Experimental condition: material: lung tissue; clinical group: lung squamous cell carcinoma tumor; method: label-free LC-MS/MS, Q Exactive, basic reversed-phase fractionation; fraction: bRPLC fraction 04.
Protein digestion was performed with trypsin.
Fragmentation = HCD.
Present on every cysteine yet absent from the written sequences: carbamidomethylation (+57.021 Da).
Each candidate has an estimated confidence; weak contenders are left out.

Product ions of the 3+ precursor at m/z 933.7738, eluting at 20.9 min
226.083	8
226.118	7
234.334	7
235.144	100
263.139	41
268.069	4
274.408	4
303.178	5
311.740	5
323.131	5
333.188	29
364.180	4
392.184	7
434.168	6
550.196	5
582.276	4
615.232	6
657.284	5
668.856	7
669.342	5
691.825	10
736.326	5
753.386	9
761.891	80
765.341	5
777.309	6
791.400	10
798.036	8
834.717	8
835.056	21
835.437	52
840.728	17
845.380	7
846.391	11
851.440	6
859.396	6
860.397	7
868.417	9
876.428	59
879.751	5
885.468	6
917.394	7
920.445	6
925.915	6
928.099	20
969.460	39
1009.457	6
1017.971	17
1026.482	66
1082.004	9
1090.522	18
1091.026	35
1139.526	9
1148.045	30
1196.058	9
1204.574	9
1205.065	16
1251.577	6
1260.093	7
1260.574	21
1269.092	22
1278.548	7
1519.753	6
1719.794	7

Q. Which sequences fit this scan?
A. YVENNKNADNDWFRLESNKEGTR
Certainty: very strong

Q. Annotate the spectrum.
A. 235.144 -> a2; 761.891 -> y12 2+; 1026.482 -> y17 2+; 876.428 -> y14 2+; 263.139 -> b2; 969.460 -> y16 2+; 1091.026 -> y18 2+ isotope; 333.188 -> y3; 1269.092 -> y21 2+; 1260.574 -> y21-NH3 2+; 928.099 -> precursor-NH3 3+; 1090.522 -> y18 2+; 1017.971 -> y17-NH3 2+; 791.400 -> y7; 1204.574 -> y20 2+; 1196.058 -> y20-NH3 2+; 753.386 -> y12-NH3 2+; 392.184 -> b3; 668.856 -> y11 2+; 1260.093 -> y21-H2O 2+; 845.380 -> b7-NH3; 920.445 -> y8

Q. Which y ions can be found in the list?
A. y3, y7, y8, y11, y12, y14, y16, y17, y18, y20 and y21.